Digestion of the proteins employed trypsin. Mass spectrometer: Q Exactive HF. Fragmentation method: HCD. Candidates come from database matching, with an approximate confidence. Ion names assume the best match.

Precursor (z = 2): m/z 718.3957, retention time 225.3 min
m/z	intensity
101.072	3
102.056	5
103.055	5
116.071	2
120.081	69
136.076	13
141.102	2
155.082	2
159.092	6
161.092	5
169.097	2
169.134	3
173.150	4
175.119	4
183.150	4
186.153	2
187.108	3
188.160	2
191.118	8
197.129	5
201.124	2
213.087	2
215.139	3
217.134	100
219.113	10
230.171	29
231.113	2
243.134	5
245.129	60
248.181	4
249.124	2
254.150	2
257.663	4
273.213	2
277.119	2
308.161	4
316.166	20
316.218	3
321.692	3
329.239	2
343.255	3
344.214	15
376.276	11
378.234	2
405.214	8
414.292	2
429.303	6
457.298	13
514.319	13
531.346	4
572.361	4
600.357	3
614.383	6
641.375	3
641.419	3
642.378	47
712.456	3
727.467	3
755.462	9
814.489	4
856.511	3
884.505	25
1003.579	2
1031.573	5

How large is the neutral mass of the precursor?
Taking the proton mass 1.00728 off the m/z and then multiplying by 2 gives 1434.777 Da.

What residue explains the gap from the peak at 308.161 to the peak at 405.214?
A residue mass of 97.053, that of proline (P), matches the observed gap of 97.053.

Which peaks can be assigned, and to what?
y2 at 161.09 | y3 at 308.16 | y4 at 405.21 | b1 at 344.21 | b2 at 457.30 | b3 at 514.32 | b4 at 642.38 | b5 at 755.46 | b6 at 884.51 | b7 at 1031.57 | a1 at 316.22 | a2 at 429.30 | a4 at 614.38 | a5 at 727.47 | a6 at 856.51 | a7 at 1003.58 | internal-PFA at 316.17 | imm(Q) at 101.07 | imm(E) at 102.06 | imm(F) at 120.08 | tag ion at 230.17

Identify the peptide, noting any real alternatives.
[+229.1629]-NIGQIEFPFAA
Certainty: confident, 99%
Runners-up: none found

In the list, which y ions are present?
y2, y3 and y4.